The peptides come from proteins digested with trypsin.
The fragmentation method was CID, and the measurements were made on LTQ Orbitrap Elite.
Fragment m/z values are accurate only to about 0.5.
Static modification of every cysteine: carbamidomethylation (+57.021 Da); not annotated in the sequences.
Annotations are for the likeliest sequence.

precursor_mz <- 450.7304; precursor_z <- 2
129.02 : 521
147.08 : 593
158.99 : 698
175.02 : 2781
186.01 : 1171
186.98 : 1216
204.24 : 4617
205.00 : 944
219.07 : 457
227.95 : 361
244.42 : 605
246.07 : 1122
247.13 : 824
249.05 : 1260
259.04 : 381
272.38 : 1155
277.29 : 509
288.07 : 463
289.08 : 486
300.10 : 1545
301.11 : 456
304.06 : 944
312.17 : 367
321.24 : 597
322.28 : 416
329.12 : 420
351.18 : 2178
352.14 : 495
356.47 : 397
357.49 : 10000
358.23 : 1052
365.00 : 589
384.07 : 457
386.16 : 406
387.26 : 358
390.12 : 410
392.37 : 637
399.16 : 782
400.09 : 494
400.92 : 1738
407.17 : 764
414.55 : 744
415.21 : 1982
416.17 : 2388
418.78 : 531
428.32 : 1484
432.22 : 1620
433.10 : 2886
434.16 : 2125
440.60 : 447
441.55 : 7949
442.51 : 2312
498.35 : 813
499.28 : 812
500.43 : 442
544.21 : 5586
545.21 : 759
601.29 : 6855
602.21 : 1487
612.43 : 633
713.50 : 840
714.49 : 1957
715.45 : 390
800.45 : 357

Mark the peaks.
- 175.02: y1 +R
- 289.08: y2 +N
- 390.12: y3 +T
- 544.21: y5 +PG
- 601.29: y6 +G
- 357.49: y7 2+ +I
- 186.98: b2 +GE
- 300.10: b3 +I
- 158.99: a2
- 329.12: a4
- 441.55: parent-H2O 2+
- 545.21: y5 isotope
- 602.21: y6 isotope

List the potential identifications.
GEIGPGTNR (0.99)

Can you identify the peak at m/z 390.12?
m/z 390.12 corresponds to y3, i.e. the last 3 residues (TNR), charge 1+.